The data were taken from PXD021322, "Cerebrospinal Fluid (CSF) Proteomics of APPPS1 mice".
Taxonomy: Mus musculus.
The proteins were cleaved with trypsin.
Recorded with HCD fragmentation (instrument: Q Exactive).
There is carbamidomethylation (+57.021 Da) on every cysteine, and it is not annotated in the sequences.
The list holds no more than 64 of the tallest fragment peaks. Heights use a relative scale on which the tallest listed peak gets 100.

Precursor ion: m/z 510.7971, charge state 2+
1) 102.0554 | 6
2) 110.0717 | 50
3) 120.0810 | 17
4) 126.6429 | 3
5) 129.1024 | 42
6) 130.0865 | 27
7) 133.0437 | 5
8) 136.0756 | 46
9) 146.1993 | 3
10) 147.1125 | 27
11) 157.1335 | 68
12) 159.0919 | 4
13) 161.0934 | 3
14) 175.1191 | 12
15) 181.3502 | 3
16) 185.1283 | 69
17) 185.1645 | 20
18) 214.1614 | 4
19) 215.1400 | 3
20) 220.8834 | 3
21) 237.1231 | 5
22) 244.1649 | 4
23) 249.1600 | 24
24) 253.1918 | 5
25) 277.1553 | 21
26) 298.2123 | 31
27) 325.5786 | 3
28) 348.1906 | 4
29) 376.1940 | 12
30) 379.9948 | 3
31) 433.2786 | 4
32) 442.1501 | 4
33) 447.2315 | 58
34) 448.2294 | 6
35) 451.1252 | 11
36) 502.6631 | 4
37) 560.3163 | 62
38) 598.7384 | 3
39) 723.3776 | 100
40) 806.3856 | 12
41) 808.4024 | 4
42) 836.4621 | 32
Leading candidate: ALIYLASNR
Est. probability: 99%
Modifications: none | Molecular formula: C46H77N13O13 | Precursor mass error: +3.2 ppm | Intensity explained: 65% | Cleavages seen: 6 of 8 | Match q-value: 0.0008 | From protein: Immunoglobulin kappa variable 6-14 (Igkv6-14, A0A140T8P1) | Position in protein: 66-74
Interpreted peaks: 723.38 -> y6, 185.13 -> b2, 157.13 -> a2, 560.32 -> y5, 447.23 -> y4, 136.08 -> imm(Y), 836.46 -> y7, 298.21 -> b3, 249.16 -> int. IY-28, 277.16 -> int. IY, 175.12 -> y1, 376.19 -> y3, 348.19 -> int. YLA